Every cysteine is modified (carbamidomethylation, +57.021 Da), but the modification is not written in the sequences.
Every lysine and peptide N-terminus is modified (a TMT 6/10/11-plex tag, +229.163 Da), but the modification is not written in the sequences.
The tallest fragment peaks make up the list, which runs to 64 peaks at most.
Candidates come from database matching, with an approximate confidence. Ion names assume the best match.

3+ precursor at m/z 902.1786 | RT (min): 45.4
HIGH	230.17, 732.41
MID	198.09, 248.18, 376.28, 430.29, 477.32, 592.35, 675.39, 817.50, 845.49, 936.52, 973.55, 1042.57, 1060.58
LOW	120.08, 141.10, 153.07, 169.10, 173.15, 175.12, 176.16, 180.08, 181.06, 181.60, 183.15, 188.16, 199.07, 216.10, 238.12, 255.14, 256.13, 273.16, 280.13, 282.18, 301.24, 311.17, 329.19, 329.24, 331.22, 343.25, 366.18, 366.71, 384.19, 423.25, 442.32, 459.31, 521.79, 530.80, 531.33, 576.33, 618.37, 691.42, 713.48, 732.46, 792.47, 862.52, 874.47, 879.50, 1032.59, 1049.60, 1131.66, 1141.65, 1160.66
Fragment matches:
376.28 → y1 +K
477.32 → y2 +T
592.35 → y3 +D
691.42 → y4 +V
792.47 → y5 +T
879.50 → y6 +S
936.52 → y7 +G
1049.60 → y8 +L
331.22 → b1 +T
430.29 → b2 +V
531.33 → b3 +T
618.37 → b4 +S
675.39 → b5 +G
732.41 → b6 +G
845.49 → b7 +I
973.55 → b8 +Q
1060.58 → b9 +S
459.31 → y2-H2O
1042.57 → b9-H2O
1141.65 → b10-H2O
817.50 → a7
1032.59 → a9
141.10 → int. PA-CO
169.10 → int. PA
198.09 → int. QS-H2O
216.10 → int. QS
238.12 → int. PAS-H2O
256.13 → int. PAS
282.18 → int. LPA
384.19 → int. PASQ
230.17 → whole tag
Hits:
1) TVTSGGIQSVLPASQLGSTVDTK (high, 99%)
Mods: only the fixed ones | Molecular formula: C111[13C]8H204N28[15N]2O40 | Monoisotopic mass: 2703.5060 Da | Share of listed intensity explained: 74% | Bonds covered: 17 of 22

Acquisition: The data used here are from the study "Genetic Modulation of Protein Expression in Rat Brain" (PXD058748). Sample origin: Rattus norvegicus. Conditions of this sample: material: whole brain. Cleaved with trypsin. Instrument: Orbitrap Fusion, HCD.